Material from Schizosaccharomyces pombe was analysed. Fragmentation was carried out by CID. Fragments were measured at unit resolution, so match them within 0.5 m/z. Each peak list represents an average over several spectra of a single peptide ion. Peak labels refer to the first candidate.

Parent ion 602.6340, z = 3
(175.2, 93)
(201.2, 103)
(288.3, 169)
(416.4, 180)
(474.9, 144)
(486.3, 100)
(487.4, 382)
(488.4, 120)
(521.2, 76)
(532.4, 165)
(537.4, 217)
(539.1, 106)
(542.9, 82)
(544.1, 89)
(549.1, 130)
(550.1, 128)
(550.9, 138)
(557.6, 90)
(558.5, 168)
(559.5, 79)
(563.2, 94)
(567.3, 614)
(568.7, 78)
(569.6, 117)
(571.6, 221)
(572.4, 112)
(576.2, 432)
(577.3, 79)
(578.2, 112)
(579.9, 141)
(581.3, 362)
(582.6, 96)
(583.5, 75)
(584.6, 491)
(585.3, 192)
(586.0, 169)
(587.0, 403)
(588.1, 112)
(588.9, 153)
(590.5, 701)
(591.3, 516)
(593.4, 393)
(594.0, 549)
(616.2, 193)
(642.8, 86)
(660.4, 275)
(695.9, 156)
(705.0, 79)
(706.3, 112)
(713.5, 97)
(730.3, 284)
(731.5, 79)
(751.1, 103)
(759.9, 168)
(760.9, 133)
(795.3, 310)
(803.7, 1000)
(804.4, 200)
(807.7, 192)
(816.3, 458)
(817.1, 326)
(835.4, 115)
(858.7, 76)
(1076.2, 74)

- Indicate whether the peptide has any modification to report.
  No, there is none to report.

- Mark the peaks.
  175.2: y1, 416.4: y3, 487.4: y4, 616.2: y5, 730.3: y6, 858.7: y7, 486.3: y8²⁺, 550.9: y9²⁺, 803.7: y14²⁺, 201.2: b2, 706.3: b7, 835.4: b8, 474.9: b9²⁺, 539.1: b10²⁺, 660.4: b12²⁺, 695.9: b13²⁺, 816.3: b15²⁺, 713.5: y6-NH3, 587.0: b11-H2O²⁺, 807.7: b15-H2O²⁺, 288.3: y2 or b3, 751.1: b14-H2O²⁺ or y13-H2O²⁺, 759.9: b14²⁺ or y13²⁺, 488.4: y4+i

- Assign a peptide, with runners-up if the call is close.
  TVSSTTEELQNEAQIR
Estimated confidence: 99%